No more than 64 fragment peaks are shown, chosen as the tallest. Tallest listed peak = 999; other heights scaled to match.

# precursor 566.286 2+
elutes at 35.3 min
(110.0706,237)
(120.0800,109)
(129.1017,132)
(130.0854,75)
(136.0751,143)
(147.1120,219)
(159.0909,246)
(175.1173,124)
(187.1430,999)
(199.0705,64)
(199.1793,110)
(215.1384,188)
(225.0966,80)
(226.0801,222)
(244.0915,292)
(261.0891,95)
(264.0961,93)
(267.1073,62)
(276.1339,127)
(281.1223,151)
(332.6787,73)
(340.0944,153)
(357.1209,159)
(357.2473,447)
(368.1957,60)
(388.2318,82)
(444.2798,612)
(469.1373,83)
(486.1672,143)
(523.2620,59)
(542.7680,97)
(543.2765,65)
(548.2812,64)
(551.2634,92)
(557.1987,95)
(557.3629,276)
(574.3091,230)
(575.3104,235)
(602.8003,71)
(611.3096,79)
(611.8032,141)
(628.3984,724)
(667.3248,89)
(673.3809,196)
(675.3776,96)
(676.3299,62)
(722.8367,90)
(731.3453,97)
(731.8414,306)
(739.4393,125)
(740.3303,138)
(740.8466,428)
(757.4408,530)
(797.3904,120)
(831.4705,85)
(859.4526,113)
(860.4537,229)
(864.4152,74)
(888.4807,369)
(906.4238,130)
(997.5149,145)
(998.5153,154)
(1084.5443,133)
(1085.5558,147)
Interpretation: ENMEAISPLK
Match confidence: 99%
Other candidates: none close
Modified residues: none
Elemental formula: C48H82N12O17S
Measured neutral mass: 1130.557 Da
Order not fixed by the main ion series: E1-N2, P8-L9
Peak assignments:
628.3984 y6
444.2798 y4
757.4408 y7
357.2473 y3
888.4807 y8
244.0915 b2
557.3629 y5
226.0801 b2-H2O
147.1120 y1
357.1209 b3-H2O
486.1672 b4-H2O
129.1017 y1-H2O
557.1987 b5-H2O
130.0854 y1-NH3

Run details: The sample was taken from Homo sapiens. Proteomic analysis of colon biopsy tissue from ulcerative colitis patients, comparing responders and non-responders to infliximab, and severe versus mild disease without infliximab history. The aim is to identify candidate drug targets and predictors of non-response to infliximab. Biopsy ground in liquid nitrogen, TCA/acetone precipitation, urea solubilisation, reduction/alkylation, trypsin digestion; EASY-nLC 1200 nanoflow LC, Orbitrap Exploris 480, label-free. Protein digestion was performed with trypsin. The mass spectrometer used was Orbitrap Exploris 480, with HCD as the fragmentation method.